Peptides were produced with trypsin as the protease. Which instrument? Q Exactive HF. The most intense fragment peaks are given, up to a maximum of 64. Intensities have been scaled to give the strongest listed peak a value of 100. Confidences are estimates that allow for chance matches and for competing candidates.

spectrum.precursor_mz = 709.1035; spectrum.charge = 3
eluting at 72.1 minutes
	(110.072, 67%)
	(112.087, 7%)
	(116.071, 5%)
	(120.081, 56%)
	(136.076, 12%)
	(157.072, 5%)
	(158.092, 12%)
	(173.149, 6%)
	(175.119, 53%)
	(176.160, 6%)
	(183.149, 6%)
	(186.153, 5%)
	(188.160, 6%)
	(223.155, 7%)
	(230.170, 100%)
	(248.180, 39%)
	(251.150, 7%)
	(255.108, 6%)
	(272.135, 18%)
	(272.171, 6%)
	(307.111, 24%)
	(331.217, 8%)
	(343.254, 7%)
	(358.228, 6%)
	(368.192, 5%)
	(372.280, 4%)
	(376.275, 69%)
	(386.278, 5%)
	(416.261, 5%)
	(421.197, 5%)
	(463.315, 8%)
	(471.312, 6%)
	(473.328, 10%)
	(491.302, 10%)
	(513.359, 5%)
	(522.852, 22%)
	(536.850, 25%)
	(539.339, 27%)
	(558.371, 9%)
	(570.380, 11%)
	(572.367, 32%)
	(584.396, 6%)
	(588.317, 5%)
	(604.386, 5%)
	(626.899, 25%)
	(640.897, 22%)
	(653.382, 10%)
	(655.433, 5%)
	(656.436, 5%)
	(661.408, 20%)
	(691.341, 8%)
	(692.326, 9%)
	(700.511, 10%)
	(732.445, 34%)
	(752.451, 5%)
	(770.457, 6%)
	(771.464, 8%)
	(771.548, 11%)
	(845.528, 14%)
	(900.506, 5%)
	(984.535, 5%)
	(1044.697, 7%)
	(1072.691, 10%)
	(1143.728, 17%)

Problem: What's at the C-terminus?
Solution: Lysine (K)

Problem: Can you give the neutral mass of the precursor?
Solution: The neutral mass is 2124.289 Da, from (m/z − 1.00728) × 3.

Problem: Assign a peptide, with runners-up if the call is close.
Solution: [TMT6plex]-IK[TMT6plex]APGFAHLAGLDK[TMT6plex] (very strong)

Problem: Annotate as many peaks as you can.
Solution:
mz,ion
376.275,y1
491.302,y2
604.386,y3
661.408,y4
732.445,y5
845.528,y6
343.254,b1
700.511,b2
771.548,b3
386.278,b3 2+
463.315,b5 2+
1072.691,b6
536.850,b6 2+
1143.728,b7
572.367,b7 2+
640.897,b8 2+
1044.697,a6
223.155,internal HL-CO
251.150,internal HL
110.072,imm(H)
120.081,imm(F)
230.170,tag ion

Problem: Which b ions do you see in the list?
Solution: b1, b2, b3, b5, b6, b7 and b8.

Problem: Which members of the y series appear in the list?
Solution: y1, y2, y3, y4, y5 and y6.

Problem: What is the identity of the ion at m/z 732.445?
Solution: The ion observed at m/z 732.445 is y5. It represents the last 5 residues (AGLDK), charge 1+.

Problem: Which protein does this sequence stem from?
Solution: NADH dehydrogenase [ubiquinone] iron-sulfur protein 2, mitochondrial (NDUFS2, A0A9L0SFL8), residues 491 to 504 (other genes whose proteins hold it: 1).